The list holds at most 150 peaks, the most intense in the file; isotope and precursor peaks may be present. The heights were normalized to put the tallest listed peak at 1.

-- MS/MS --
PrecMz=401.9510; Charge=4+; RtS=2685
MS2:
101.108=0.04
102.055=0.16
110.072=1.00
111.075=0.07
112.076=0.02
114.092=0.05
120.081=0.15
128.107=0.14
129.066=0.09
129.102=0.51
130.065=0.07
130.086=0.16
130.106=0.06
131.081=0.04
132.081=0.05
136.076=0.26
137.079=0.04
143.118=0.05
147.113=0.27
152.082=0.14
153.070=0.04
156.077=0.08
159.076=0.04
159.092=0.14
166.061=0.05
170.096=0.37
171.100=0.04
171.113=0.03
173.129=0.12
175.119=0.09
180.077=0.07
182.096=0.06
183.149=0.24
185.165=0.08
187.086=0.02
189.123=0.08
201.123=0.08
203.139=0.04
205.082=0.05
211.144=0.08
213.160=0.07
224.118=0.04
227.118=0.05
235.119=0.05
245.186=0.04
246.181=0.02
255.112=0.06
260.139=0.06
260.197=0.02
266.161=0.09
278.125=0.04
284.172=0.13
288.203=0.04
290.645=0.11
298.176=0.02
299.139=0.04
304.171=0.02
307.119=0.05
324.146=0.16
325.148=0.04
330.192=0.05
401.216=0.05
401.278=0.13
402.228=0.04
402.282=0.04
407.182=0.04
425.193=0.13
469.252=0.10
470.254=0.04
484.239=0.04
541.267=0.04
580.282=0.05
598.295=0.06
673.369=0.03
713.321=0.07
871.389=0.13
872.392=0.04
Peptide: VTWHPLSADEGQHK (confidence 99%)
Modified residues: none | Chemical formula: C71H105N21O22 | Monoisotopic mass: 1603.7743 Da | Mass error: +0.4 ppm | Bonds covered: 8 of 13 | Source protein: Collagen alpha-1(XIV) chain (COL14A1, A0A9L0RD15) | Position in protein: 642-655 | Precursor neutral mass: 1603.775 Da
Assigned peaks: 110.072 (H immonium); 129.102 (y1-H2O); 147.113 (y1); 130.086 (y1-NH3); 102.055 (E immonium); 159.092 (W immonium); 425.193 (int(TWH)); 284.172 (y2); 871.389 (y8); 173.129 (a2); 290.645 (y5-H2O²⁺); 469.252 (y4); 266.161 (y2-H2O); 201.123 (b2); 713.321 (y6); 111.075 (H immonium 13C); 130.106 (y1-H2O 13C); 598.295 (y5); 580.282 (y5-H2O); 541.267 (y10²⁺); 470.254 (y4 13C); 484.239 (int(PLSAD)); 101.108 (K immonium); 872.392 (y8 13C); 407.182 (int(TWH-H2O)); 298.176 (int(PLS))

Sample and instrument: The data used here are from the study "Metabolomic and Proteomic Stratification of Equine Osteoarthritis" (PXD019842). Taxonomy: Equus caballus. The sample: material: synovial fluid; extract: ProteoMiner depleted. Protease used: trypsin. What were the spectra measured on? Q Exactive.